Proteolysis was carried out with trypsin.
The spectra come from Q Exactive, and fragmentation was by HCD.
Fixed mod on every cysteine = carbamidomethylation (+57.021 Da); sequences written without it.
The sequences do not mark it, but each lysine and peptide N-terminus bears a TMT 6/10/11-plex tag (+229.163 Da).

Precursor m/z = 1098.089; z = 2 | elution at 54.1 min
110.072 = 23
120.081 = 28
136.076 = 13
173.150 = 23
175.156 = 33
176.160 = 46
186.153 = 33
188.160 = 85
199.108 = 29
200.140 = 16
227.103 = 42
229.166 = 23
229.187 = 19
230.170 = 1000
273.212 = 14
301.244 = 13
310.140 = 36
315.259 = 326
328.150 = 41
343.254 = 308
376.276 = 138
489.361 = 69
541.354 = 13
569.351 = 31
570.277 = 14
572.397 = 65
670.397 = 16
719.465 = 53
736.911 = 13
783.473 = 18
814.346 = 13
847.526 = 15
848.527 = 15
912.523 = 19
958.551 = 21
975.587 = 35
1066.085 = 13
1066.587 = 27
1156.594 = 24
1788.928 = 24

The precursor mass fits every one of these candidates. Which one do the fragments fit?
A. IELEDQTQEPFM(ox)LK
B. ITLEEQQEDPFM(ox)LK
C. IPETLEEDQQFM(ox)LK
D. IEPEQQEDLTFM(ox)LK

Answer: C
b and y ions matched in the spectrum: 4 for A, 4 for B, 7 for C and 5 for D.

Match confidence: 0.99
Assigned peaks: 120.081 [immonium F]; 230.170 [cleaved tag]; 310.140 [internal-PET-H2O]; 315.259 [a1]; 328.150 [internal-PET]; 343.254 [b1]; 376.276 [y1]; 489.361 [y2]; 541.354 [a3]; 569.351 [b3]; 570.277 [internal-PETLE]; 572.397 [y3-CH4SO]; 670.397 [b4]; 719.465 [y4-CH4SO]; 847.526 [y5-CH4SO]; 848.527 [y5-CH4SO+i]; 912.523 [b6]; 975.587 [y6-CH4SO]; 1066.085 [precursor-CH4SO^2]; 1066.587 [precursor-CH4SO^2+i]; 1156.594 [b8]; 1788.928 [y13-CH4SO]